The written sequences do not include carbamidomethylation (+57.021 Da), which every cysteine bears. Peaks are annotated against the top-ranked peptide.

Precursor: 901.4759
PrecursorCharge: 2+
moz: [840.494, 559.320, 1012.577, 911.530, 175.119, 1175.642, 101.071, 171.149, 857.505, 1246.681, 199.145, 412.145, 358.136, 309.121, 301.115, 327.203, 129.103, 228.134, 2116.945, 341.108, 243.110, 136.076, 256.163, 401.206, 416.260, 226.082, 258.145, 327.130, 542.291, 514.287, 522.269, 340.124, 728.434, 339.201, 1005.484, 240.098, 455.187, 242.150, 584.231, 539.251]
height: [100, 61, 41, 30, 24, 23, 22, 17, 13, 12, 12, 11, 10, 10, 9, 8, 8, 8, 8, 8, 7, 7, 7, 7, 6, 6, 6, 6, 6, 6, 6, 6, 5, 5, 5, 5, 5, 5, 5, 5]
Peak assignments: imm(Q) 101.071, imm(Y) 136.076, a2 171.149, y1 175.119, b2 199.145, internal-VQ 228.134, internal-QN 243.110, internal-NDA 301.115, b3 327.203, internal-QND 358.136, b5-NH3 539.251, y5-NH3 542.291, y5 559.320, y8 840.494, y9 911.530, y10 1012.577, y11 1175.642, y12 1246.681
Sequence: VVQNDAYTAPALPSSIR, probability 0.99
Calculated mass: 1800.9370 Da
Explained intensity: 73%
Bond coverage: 9 of 16
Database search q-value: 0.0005
Species: Homo sapiens
Precursor neutral mass: 1800.937 Da

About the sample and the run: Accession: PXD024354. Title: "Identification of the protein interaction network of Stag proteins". The sample originates from Homo sapiens. Sample conditions: strain: HCT116 RAD21-mAID-mClover OsTIR1; material: chromatin-bound protein immunoprecipitate. Proteins were digested with trypsin. Source instrument: Q Exactive. The software merged each recognised isotope cluster into one peak at charge 1.